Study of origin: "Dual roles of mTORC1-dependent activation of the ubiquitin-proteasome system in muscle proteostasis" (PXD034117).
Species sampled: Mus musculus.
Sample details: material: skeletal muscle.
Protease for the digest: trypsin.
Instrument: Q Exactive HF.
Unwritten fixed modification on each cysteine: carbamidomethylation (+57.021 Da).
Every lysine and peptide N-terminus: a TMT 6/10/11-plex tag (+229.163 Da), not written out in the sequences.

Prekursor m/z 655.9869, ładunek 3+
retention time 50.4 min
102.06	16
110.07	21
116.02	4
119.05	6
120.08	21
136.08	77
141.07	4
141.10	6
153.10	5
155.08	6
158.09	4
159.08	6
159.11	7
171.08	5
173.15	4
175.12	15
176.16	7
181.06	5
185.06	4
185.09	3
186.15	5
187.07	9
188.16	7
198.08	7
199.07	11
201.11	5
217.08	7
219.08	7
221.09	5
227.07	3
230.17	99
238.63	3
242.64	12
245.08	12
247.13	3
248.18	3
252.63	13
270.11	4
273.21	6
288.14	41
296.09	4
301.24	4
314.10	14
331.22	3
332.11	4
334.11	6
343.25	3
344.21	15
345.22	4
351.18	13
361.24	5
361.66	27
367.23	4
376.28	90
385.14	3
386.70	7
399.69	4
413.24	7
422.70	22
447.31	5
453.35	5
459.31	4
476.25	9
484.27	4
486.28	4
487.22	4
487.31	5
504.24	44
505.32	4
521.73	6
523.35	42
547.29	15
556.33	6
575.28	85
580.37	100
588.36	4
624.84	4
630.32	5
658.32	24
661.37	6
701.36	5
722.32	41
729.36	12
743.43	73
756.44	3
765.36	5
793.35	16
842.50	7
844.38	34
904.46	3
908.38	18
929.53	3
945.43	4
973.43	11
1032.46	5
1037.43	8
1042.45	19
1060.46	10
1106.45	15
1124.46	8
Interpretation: NCAM(+15.99)ADESVYGFK (99%)
Modifications: oxidation on M4; Chemical formula: C79[13C]8H134N18[15N]2O27S2; Precursor mass error: +0.6 ppm; Matched intensity: 70%; Backbone bonds with an ion: 12 of 12; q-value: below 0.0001; Protein match: Titin (Ttn, A2ASS6); Position in protein: 2774-2786; Stretches of unproven order: none
Peak identities:
y1+ +K	376.28
y2+ +F	523.35
y3+ +G	580.37
y4+ +Y	743.43
y5+ +V	842.50
y6+ +S	929.53
b1+ +N	344.21
b2+ +C	504.24
b3+ +A	575.28
b4+ +M(+15.99)	722.32
b5+ +A	793.35
b6+ +D	908.38
b7+ +E	1037.43
b8+ +S	1124.46
y5-NH3++	413.24
b2-NH3+	487.22
b4-CH4SO+	658.32
b5-CH4SO+	729.36
b6-CH4SO+	844.38
b7-CH4SO+	973.43
b8-CH4SO+	1060.46
b8-H2O+	1106.45
a2+	476.25
a3+	547.29
a5+	765.36
AD-CO internal	159.08
AD internal	187.07
ES-H2O internal	199.07
ES internal	217.08
AM(+15.99) internal	219.08
YG internal	221.09
DE-H2O internal	227.07
DE internal	245.08
DES-H2O internal	314.10
DES internal	332.11
M(+15.99)AD internal	334.11
imm(E)	102.06
imm(F)	120.08
imm(Y)	136.08
cleaved tag	230.17